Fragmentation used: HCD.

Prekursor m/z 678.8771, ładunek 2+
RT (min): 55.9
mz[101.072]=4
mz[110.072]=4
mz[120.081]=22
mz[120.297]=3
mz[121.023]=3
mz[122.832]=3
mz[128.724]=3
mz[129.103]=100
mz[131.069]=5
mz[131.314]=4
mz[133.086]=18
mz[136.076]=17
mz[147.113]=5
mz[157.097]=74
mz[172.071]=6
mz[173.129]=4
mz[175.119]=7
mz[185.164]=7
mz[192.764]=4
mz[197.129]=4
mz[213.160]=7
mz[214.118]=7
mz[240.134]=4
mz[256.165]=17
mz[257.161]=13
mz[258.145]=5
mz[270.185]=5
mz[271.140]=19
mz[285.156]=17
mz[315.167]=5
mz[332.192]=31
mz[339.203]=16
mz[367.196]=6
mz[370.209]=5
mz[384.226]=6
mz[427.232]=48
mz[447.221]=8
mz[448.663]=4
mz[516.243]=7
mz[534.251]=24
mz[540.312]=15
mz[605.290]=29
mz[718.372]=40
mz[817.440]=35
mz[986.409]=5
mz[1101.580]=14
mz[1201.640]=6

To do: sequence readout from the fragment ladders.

The precursor's neutral mass is 1355.740 Da, given m/z 678.8771 and charge 2+.

y ions, from the C-terminus, starting at water plus a proton (19.018):
y1 147.113: +128.095 = K
y3 332.192: +185.079 = tentatively A + N, or G + Q, order unknown
y4 447.221: +115.029 = D
y5 534.251: +87.030 = S
y6 605.290: +71.039 = A
y7 718.372: +113.082 = L/I
y8 817.440: +99.068 = V
y 1101.580: +284.140 = tentatively F + H, or Q + R, order unknown
Delta mass, final y ion to intact peptide (MH+): 255.17 = tentatively R + V, order unknown

b series, read from the N-terminus, beginning at a proton (1.007):
b 157.097: +156.090 = tentatively R, or G + V, order unknown
b 256.165: +99.068 = V
b 370.209: +114.044 = N
b 427.232: +57.023 = G
b 540.312: +113.080 = L/I

Sequence with mass gaps: <156.090>VNGLVLASD<185.079>K. Read L as L or I.

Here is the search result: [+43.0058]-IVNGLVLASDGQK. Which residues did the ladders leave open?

156.090 Da is [+43.0058]-I, whose residues add up to 156.090.
185.079 Da is GQ, whose residues add up to 185.080.
Peptide mass: 1355.741 Da (calculated).

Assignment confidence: confident
Peak annotations: a1 (129.103); b1 (157.097); b4 (427.232); y7 (718.372); y8 (817.440); y3 (332.192); y6 (605.290); y5 (534.251); internal-VNG (271.140); internal-NGL (285.156); b2 (256.165); b5 (540.312); y11 (1101.580); y2-18 (257.161); y4 (447.221); internal-LV (213.160); internal-LV-28 (185.164); internal-VN (214.118); y5-18 (516.243); internal-NG (172.071); internal-VNGL (384.226); y1 (147.113); y3-17 (315.167); b3 (370.209); y2-17 (258.145); Q immonium (101.072)